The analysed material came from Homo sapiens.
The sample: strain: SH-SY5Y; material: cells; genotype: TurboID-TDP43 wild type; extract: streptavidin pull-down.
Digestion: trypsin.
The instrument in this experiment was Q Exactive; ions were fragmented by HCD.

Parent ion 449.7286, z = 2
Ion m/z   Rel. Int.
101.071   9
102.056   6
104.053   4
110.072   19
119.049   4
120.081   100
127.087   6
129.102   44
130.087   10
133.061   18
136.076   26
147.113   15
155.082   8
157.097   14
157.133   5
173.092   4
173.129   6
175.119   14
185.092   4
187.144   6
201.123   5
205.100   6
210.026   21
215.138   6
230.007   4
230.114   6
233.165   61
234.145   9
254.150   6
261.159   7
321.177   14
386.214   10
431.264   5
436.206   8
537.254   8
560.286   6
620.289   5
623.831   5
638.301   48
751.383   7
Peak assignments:
147.113 → y1
234.145 → y2
321.177 → y3
436.206 → y4
537.254 → y5
638.301 → y6
751.383 → y7
261.159 → b2
129.102 → y1-H2O
130.087 → y1-NH3
620.289 → y6-H2O
233.165 → a2
187.144 → internal-IT-CO
215.138 → internal-IT
120.081 → imm. F
Proposed peptide: FITTDSSK, 99%
Modifications: none
Molecular formula: C39H63N9O15
Precursor error: -1.9 ppm
Share of listed intensity explained: 61%
Backbone bonds with an ion: 7 of 7
Protein match: Lysine-specific demethylase 3B (KDM3B, Q7LBC6)
Position in protein: 693-700
Specificity: one end was not made by the enzyme
Order not shown by the fragments: none